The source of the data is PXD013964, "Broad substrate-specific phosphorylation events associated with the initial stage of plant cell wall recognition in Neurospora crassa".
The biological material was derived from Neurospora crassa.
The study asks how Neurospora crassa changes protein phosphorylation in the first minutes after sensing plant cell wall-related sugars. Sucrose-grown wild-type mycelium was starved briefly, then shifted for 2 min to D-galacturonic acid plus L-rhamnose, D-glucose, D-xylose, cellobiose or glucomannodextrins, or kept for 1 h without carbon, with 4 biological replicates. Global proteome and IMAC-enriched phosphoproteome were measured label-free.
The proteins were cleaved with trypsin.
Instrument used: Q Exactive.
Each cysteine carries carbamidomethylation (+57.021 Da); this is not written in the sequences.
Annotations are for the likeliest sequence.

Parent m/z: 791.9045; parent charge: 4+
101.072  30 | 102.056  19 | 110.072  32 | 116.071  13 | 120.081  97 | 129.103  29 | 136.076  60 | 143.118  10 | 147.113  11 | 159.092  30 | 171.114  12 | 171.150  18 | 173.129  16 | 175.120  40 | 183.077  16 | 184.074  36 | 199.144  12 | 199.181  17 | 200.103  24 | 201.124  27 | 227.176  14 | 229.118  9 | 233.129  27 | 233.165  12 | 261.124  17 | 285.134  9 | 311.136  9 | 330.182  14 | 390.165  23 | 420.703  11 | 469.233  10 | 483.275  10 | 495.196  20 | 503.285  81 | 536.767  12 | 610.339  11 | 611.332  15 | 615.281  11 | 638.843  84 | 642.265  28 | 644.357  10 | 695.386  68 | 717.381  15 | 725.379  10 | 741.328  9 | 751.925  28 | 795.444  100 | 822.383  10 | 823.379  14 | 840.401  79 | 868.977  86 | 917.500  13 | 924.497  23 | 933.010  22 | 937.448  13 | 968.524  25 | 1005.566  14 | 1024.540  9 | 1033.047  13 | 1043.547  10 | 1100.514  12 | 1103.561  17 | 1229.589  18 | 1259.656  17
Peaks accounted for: Imm-Q 101.07, Imm-E 102.06, Imm-H 110.07, Imm-F 120.08, Imm-Y 136.08, internal-IG-CO 143.12, internal-IG 171.11, a(2) 171.15, internal-SL-CO 173.13, y(1) 175.12, b(2) 199.14, internal-LI-CO 199.18, internal-AQ 200.10, internal-SL 201.12, internal-LI 227.18, internal-PY-CO 233.13, internal-PY 261.12, internal-FH 285.13, internal-PYE 390.17, b(7)^2 420.70, b(8)^2 469.23, b(4) 483.28, internal-HQND 495.20, y(9)^2 503.29, y(11)^2 610.34, b(5) 611.33, b(10)^2 615.28, y(12)^2 638.84, y(13)^2 695.39, y(6)-NH3 717.38, b(6) 725.38, y(14)^2 751.93, y(15)^2 795.44, b(7)-H2O 822.38, b(7)-NH3 823.38, b(7) 840.40, y(16)^2 868.98, y(8)-NH3 917.50, y(17)-NH3^2 924.50, y(17)^2 933.01, b(8) 937.45, y(18)^2 968.52, y(9) 1005.57, y(19)-NH3^2 1024.54, y(19)^2 1033.05, b(9) 1100.51, y(10)-NH3 1103.56, y(12)-NH3 1259.66
Leading candidate: VVFHQNDPYEAQFSLIGVDASIANAFRR - 0.99
Mods: none
Molecular formula: C143H214N40O42
Calculated monoisotopic mass: 3163.5839 Da
Precursor mass error: +1.6 ppm
Backbone bonds with an ion: 17 of 27
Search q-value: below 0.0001
Precursor neutral mass: 3163.589 Da
Order taken from the database: F3-H4, V18-D19, A20-R27